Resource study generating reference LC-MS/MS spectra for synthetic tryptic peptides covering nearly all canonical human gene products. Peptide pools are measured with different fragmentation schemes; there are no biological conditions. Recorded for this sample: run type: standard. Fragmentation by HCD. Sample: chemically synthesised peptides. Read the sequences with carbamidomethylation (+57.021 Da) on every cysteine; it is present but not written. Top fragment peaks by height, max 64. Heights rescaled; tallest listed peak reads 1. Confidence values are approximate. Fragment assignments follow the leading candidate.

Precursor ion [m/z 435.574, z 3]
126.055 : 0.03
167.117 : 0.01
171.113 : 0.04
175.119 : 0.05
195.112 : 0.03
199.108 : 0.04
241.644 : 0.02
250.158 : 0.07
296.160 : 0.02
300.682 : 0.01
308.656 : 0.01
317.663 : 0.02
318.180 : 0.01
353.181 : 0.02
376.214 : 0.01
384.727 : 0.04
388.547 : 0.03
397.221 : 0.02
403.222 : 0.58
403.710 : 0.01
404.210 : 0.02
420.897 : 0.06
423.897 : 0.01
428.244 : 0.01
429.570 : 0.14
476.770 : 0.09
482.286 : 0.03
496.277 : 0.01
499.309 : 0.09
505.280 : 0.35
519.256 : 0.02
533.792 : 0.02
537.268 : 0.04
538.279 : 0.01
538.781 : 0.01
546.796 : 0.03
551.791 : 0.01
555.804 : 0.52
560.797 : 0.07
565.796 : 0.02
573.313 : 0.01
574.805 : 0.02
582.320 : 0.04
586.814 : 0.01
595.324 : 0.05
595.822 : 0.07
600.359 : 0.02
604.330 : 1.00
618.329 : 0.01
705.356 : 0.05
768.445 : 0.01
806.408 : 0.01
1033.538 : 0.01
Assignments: 175.119 is y1 +R, 499.309 is y4 +PAR, 250.158 is y4++, 600.359 is y5 +T, 300.682 is y5++, 768.445 is y7 +PA, 384.727 is y7++, 428.244 is y8++ +S, 476.770 is y9++ +P, 505.280 is y10++ +G, 555.804 is y11++ +T, 604.330 is y12++ +P, 403.222 is y12+++, 195.112 is b2 +PP, 296.160 is b3 +T, 353.181 is b4 +G, 537.268 is b6 +PS, 705.356 is b8 +PA, 806.408 is b9 +T, 565.796 is b12++ +PAR, 482.286 is y4-NH3, 241.644 is y4-NH3++, 376.214 is y7-NH3++, 496.277 is y10-H2O++, 546.796 is y11-H2O++, 595.324 is y12-H2O++, 595.822 is y12-NH3++, 519.256 is b6-H2O, 167.117 is a2, 429.570 is prec-H2O+++, 171.113 is int PT-CO, 199.108 is int PT
Candidates, best first:
- PPTGPSPATPARR, probability 0.99
PTMs: none | Measured neutral mass: 1303.700 Da